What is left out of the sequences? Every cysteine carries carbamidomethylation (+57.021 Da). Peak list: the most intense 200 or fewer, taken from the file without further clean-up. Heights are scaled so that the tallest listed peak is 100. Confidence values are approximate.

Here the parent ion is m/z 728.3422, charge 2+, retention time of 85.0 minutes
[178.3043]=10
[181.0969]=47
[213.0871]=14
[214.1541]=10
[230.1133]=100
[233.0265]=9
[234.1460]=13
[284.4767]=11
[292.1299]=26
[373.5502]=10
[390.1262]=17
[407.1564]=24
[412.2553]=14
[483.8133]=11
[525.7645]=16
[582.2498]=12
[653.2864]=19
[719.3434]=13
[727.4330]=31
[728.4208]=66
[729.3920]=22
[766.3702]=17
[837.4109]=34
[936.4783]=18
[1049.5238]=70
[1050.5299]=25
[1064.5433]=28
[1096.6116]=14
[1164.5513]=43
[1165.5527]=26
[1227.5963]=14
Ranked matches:
1. YQDPFNQTDISK (highly likely)
Modifications: none
Error: +1.4 ppm
Matched intensity: 33%
Bond coverage: 3 of 11
Organism: Aquifex aeolicus
Fragment assignments: y2 = 234.1460 | b2 = 292.1299 | b3-17 = 390.1262 | b3 = 407.1564 | precursor-18^2 = 719.3434 | y9 = 1049.5238 | y9 isotope = 1050.5299 | y10 = 1164.5513 | y10 isotope = 1165.5527

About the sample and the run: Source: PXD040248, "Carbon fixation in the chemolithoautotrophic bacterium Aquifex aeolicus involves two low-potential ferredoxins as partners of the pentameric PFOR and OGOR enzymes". In terms of species, the sample is from Aquifex aeolicus. The sample: strain: VF5; material: cells; medium: SME mineral medium with thiosulfate under H2/CO2; time: late exponential phase; extract: total protein extract (5% SDS), S-Trap digestion. Digested with trypsin. Fragmentation was carried out by HCD, with Q Exactive as the instrument.